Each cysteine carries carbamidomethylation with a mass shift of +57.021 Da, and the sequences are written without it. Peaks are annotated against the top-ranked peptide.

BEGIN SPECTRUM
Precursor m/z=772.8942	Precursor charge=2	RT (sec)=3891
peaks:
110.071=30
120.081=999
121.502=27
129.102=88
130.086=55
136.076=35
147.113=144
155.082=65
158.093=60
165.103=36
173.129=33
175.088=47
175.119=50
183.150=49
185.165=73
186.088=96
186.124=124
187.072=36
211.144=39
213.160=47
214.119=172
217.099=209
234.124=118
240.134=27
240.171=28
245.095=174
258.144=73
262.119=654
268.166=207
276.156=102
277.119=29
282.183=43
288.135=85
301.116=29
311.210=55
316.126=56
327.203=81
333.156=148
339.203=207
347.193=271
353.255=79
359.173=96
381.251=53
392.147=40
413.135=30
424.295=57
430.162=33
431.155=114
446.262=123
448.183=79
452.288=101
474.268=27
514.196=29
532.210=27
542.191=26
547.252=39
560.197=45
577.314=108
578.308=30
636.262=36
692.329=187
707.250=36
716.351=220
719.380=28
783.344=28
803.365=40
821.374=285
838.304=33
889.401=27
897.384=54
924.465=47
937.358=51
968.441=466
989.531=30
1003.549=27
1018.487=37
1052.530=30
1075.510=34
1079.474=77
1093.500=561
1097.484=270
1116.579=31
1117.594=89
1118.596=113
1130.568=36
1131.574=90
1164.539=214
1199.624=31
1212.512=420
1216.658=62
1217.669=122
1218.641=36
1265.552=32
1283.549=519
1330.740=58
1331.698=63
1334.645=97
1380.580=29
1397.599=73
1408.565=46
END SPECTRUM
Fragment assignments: {"imm. F": 120.081, "y9": 1093.500, "y13++": 716.351, "y10": 1164.539, "PGLA internal": 339.203, "b3": 268.166, "y1": 147.113, "y2": 276.156, "b5": 452.288, "y12": 1334.645, "y1-H2O": 129.102, "a4": 353.255, "y2-H2O": 258.144, "a5": 424.295, "y1-NH3": 130.086, "y7": 897.384, "b4": 381.251, "a2": 183.150, "LAP internal": 282.183, "y9++": 547.252, "b2": 211.144, "y5": 636.262, "b10-NH3": 1052.530, "a3": 240.171, "y6": 783.344}
Shortlist:
1) LPGLAPVNFCAEEK: high
Chemical formula: C69H109N17O21S; Mass error: +2.2 ppm; Explained intensity: 33%; Bonds covered: 10 of 13; Species: Mus musculus; Peptide ends: one end was not made by the enzyme; Order not fixed by the main ion series: P6-V7, C10-E12

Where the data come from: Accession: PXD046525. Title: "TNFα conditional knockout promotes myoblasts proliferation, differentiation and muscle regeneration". Species: Mus musculus. Sample details: material: primary myoblasts; genotype: floxed control (Tnf flox); time: 2 days differentiation; extract: cytoplasmic protein fraction. The protein sample was treated with trypsin for digestion. Fragment spectra were generated by HCD and measured on Orbitrap Exploris 480.